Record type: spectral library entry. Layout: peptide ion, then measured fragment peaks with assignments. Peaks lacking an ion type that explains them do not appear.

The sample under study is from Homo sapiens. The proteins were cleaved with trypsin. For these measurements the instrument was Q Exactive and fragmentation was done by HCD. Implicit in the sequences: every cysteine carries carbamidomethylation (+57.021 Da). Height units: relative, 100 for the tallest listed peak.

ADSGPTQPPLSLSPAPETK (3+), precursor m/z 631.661
201.123	14	int(LS)
227.102	11	int(PE)
230.149	5	y2-H2O
238.117	5	int(GPT-H2O)
248.160	32	y2
256.130	5	int(GPT)
280.165	6	int(PLS-H2O)
298.177	5	int(PLS)
308.197	12	int(PPL)
309.156	7	int(PTQ-H2O)
313.115	6	b4-H2O
321.676	19	y6²⁺
327.167	13	int(PTQ)
328.149	11	int(PET)
365.189	5	y7²⁺
384.190	5	int(GPTQ)
395.190	5	int(PAPE)
456.245	11	y4-H2O
474.255	91	y4
508.312	6	int(PPLSL)
511.214	6	b6-H2O
545.293	19	y5
570.323	6	y11²⁺
595.343	18	int(PPLSLS)
609.840	8	y12-H2O²⁺
618.845	47	y12²⁺
624.337	5	y6-H2O
639.272	21	b7-H2O
642.345	100	y6
657.283	35	b7
711.373	5	y7-H2O
729.376	53	y7
736.320	5	b8-H2O
754.333	8	b8
842.464	11	y8
851.383	5	b9
929.493	27	y9
1033.496	15	b11-H2O
1042.581	6	y10
1051.503	11	b11
1139.632	9	y11
1236.680	12	y12
Confidence: 0.99

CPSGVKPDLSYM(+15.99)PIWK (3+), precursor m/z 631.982
258.091	27	b2
326.172	18	int(PDL)
333.192	94	y2
341.183	30	int(KPD)
345.123	31	b3
397.221	12	int(PIW)
469.279	12	int(PSGVK)
473.215	31	a5
501.213	28	b5
543.329	100	y4
602.791	18	b11²⁺
690.364	35	y5
786.926	13	y14-CH4SO²⁺
818.918	29	y14²⁺
824.356	20	b8-NH3
853.425	39	y6
876.460	27	y7-CH4SO
940.465	52	y7
989.547	15	y8-CH4SO
1053.540	22	y8
1204.587	14	b11
1265.628	44	y10
Confidence: 0.99

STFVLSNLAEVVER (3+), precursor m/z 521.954
201.087	9	int(AE)
201.123	12	int(LS)
202.082	8	int(SN)
202.121	3	y3²⁺
219.149	14	int(FV-CO)
229.117	7	int(EV)
247.143	15	int(FV)
249.123	3	int(TF)
287.136	7	y2-NH3
304.160	19	y2
315.166	7	int(LSN)
318.144	20	b3-H2O
336.155	14	b3
386.203	12	y3-NH3
403.229	42	y3
417.212	5	b4-H2O
428.249	4	int(LSNL)
435.221	20	b4
502.297	62	y4
548.308	8	b5
613.329	14	y5-H2O
631.340	100	y5
702.376	76	y6
731.371	6	b7-H2O
815.461	6	y7
862.461	5	b8
929.501	7	y8
1016.530	15	y9
1129.614	12	y10
Confidence: 0.99

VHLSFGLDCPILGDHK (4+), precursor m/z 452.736
201.124	14	int(LS)
209.139	11	a2
229.117	12	int(LD)
237.134	55	b2
248.070	13	int(DC-CO)
251.149	20	int(HL)
266.160	21	y2-H2O
276.065	37	int(DC)
284.172	42	y2
286.137	9	int(GLD)
310.116	12	int(GDH)
350.220	26	b3
371.177	13	int(CPI)
390.224	26	y7²⁺
423.202	13	int(LGDH)
437.249	20	b4
456.222	44	y4
470.241	21	y8²⁺
551.288	11	y5-H2O
569.304	61	y5
613.342	15	a6
641.338	66	b6
761.435	17	y7-H2O
779.443	100	y7
Confidence: 0.99

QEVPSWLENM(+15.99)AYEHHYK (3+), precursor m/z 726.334
201.124	19	int(EV-CO)
215.140	13	int(LE-CO)
229.118	17	int(EV)
230.113	48	a2
240.098	66	b2-H2O
241.082	34	b2-NH3
243.134	38	int(LE)
258.109	100	b2
301.130	20	int(HY)
310.177	58	y2
329.184	24	a3
339.167	65	b3-H2O
353.161	46	int(PSW-H2O)
357.176	69	b3
371.170	25	int(PSW)
447.237	53	y3
584.291	38	y4
613.299	25	int(PSWLE)
709.328	43	b6-H2O
713.332	41	y5
878.900	46	y14-CH4SO²⁺
879.408	58	y14-CH4SO²⁺+i
902.407	41	y14-NH3²⁺
910.893	31	y14²⁺
911.400	49	y14²⁺+i
947.428	43	y7
1208.516	29	y9
Confidence: 0.99